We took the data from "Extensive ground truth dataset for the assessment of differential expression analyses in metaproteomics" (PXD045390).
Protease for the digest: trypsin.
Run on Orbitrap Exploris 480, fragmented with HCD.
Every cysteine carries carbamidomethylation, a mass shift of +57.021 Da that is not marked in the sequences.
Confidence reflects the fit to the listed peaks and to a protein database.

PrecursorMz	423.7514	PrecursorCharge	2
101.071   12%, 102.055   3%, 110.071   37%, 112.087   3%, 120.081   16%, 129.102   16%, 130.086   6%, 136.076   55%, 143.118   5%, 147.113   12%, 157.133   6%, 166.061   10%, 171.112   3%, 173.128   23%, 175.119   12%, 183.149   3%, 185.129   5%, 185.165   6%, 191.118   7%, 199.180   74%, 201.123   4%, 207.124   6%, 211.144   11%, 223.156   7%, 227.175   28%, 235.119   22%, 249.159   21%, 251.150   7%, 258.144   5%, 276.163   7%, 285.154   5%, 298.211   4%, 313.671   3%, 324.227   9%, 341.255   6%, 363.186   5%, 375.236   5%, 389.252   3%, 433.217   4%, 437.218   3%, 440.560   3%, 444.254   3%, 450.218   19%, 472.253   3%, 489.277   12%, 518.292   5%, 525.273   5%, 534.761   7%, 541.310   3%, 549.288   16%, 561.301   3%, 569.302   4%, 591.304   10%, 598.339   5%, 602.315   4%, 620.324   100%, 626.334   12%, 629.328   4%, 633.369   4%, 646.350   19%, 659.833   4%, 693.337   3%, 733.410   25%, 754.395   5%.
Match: LLAVSSEK (very strong, 99%)
Modifications: none; Monoisotopic mass: 845.4858 Da; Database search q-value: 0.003; Measured neutral mass: 845.488 Da; Residues the ladder does not order: S6-E7
Marked peaks: y1 +K = 147.113; y3 +SE = 363.186; y4 +S = 450.218; y5 +V = 549.288; y6 +A = 620.324; y7 +L = 733.410; b2 +LL = 227.175; b3 +A = 298.211; y1-H2O = 129.102; y1-NH3 = 130.086; y2-H2O = 258.144; y6-H2O = 602.315; a2 = 199.180; immonium E = 102.055
Probable co-eluting peptide: LYPHLADQQHNVTR [z=4] - y1 = 175.119; y3 = 375.236; y4 = 489.277; y5 = 626.334; y6 = 754.395